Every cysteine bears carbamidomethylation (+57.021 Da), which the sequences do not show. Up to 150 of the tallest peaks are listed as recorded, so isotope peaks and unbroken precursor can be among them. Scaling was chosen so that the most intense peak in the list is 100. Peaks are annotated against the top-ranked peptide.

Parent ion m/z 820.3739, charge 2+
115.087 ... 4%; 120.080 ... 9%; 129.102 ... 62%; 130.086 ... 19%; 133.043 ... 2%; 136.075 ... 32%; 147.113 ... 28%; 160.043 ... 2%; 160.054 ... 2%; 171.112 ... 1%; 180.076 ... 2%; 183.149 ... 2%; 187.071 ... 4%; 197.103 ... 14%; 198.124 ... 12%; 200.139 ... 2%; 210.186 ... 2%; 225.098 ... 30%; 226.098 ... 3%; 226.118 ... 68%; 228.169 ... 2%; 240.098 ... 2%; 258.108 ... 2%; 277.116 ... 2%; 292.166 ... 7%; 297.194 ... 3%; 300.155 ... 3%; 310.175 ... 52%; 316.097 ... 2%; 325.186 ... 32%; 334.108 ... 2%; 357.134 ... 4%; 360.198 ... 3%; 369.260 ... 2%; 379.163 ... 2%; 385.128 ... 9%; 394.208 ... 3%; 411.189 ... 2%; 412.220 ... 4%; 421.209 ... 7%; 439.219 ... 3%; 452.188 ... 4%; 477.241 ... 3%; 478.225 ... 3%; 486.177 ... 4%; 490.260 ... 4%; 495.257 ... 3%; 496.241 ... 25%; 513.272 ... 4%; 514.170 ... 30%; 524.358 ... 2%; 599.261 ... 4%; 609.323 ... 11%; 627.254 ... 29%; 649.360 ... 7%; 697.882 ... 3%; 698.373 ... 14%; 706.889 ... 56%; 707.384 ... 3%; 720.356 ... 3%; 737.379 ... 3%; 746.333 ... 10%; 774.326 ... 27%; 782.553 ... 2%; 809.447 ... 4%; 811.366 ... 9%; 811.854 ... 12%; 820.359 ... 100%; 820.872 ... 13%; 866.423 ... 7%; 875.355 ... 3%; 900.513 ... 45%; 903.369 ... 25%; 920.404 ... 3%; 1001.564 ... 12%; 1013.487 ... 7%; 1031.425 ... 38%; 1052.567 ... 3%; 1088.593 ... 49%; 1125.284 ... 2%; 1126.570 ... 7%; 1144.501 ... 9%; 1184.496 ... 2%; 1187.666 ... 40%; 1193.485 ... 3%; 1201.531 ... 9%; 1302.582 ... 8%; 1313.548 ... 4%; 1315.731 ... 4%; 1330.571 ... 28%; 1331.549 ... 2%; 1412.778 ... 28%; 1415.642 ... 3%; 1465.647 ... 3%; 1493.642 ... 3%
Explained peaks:
mz,ion
147.113,y1 +K
310.175,y2 +Y
439.219,y3 +E
1201.531,b10
1330.571,b11 +E
1493.642,b12 +Y
129.102,y1-H2O
130.086,y1-NH3
292.166,y2-H2O
421.209,y3-H2O
1184.496,b10-NH3
1313.548,b11-NH3
1302.582,a11
1465.647,a12
811.366,precursor-H2O++
811.854,precursor-NH3++
133.043,imm C(cam)
136.075,imm Y
Possible identities:
#1 EETTSHLRSCEYK	90%
Modifications: only the fixed ones; Formula: C67H106N20O26S; Monoisotopic mass: 1638.7308 Da; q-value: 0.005; Measured neutral mass: 1638.733 Da

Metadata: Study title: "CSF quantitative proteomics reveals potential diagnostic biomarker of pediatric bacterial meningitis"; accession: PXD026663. Source organism: Homo sapiens. CSF 50 ul, RapigestSF denaturation, DTT reduction, IAM alkylation, overnight trypsin digestion, desalting; nanoLC (EASY-nLC 1000) Q Exactive Plus, 120 min gradient, DDA HCD. The sample: material: cerebrospinal fluid. Protease used: trypsin. Processing: isotope clusters collapsed and converted to charge 1; other peaks left as measured.